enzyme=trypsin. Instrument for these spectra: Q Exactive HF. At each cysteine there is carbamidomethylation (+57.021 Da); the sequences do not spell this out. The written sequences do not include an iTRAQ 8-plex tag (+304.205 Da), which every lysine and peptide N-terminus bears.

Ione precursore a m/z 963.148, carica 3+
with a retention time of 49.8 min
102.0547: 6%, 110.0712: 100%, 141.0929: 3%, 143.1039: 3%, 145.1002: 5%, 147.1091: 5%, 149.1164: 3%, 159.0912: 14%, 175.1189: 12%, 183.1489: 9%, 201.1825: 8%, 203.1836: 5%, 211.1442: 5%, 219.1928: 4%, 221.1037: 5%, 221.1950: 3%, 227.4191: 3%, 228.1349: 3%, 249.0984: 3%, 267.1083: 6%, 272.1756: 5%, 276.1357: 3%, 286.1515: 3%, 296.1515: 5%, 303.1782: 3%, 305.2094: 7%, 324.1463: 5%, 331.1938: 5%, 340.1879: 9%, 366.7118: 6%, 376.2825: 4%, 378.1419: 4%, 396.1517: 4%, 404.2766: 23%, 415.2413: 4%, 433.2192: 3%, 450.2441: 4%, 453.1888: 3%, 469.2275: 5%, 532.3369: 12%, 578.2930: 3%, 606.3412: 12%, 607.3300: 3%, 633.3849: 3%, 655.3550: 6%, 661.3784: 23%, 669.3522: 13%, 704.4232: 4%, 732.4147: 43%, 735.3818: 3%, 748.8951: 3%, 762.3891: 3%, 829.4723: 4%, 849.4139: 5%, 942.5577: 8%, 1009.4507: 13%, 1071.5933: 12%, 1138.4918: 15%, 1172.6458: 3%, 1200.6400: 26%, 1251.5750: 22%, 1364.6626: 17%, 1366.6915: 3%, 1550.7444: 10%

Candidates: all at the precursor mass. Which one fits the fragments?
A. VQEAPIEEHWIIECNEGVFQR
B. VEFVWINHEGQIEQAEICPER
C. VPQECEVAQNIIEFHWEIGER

(A)

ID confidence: confident
Assignments: 102.05 imm. E, 110.07 imm. H, 159.09 imm. W, 175.12 y1, 183.15 internal-PI-CO, 211.14 internal-PI, 249.10 internal-EH-H2O, 267.11 internal-EH, 276.14 internal-FQ, 286.15 y2-NH3, 296.15 internal-HW-CO, 303.18 y2, 305.21 whole tag, 324.15 internal-HW, 340.19 internal-PIE, 376.28 a1, 378.14 internal-EEH-H2O, 396.15 internal-EEH, 404.28 b1, 433.22 y3-NH3, 450.24 y3, 453.19 internal-EHW, 469.23 internal-PIEE, 532.34 b2, 606.34 y5, 633.38 a3, 661.38 b3, 669.35 b9^2+, 704.42 a4, 732.41 b4, 735.38 y6, 762.39 b10^2+, 829.47 b5, 849.41 y7, 942.56 b6, 1009.45 y8, 1071.59 b7, 1138.49 y9, 1172.65 a8, 1200.64 b8, 1251.58 y10, 1364.66 y11, 1550.74 y12